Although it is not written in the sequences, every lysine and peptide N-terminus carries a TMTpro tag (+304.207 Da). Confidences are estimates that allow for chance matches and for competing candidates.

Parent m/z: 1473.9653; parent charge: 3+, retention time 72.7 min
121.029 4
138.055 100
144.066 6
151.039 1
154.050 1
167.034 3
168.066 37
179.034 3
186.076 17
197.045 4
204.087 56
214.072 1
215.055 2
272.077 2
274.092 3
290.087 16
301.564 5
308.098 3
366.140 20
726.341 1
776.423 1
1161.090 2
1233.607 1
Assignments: nothing assigned
Rank 1: not identified
Precursor neutral mass: 4418.874 Da

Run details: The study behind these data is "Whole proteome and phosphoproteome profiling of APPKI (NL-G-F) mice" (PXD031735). Origin (species): Mus musculus. Experimental condition: material: brain. Proteins were subjected to digestion with trypsin. Tandem mass spectra were obtained on Q Exactive HF by means of HCD fragmentation.